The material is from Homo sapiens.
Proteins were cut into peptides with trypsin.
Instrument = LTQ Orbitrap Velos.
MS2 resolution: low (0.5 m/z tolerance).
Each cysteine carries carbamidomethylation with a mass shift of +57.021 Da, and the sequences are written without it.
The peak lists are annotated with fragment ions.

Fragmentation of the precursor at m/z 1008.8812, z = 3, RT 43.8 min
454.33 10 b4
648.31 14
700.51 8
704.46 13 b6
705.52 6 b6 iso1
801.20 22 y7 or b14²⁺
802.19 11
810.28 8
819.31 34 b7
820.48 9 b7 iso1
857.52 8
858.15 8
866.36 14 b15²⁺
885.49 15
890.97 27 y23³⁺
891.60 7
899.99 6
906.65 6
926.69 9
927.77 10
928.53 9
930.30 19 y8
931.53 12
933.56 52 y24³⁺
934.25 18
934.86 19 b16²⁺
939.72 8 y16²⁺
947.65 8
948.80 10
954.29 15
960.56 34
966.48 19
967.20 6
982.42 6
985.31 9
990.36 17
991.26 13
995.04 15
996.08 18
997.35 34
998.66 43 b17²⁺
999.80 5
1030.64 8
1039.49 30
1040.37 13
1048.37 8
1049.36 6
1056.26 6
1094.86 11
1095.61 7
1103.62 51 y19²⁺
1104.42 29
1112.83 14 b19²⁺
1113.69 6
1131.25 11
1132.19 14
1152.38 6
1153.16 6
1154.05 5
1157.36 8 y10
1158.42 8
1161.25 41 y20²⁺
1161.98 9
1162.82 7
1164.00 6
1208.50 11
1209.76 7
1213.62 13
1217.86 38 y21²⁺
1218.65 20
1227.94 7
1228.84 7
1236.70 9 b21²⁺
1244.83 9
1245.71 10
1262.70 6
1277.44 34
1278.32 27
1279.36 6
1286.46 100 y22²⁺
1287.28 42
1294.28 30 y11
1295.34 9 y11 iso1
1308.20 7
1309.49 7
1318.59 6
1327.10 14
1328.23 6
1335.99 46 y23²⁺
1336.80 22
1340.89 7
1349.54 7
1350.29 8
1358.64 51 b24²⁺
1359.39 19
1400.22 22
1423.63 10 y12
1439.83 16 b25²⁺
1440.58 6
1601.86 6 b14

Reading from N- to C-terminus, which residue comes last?
Residue: lysine (K).

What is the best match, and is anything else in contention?
1. LIKVHLDKAQQNNVEHKVETFSGVYK	secure

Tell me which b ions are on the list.
b4, b6, b7, b14, b15, b16, b17, b19, b21, b24 and b25.

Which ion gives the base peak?
The annotation at m/z 1286.46 is y22²⁺, which stands for the last 22 residues (HLDKAQQNNVEHKVETFSGVYK), charge 2+.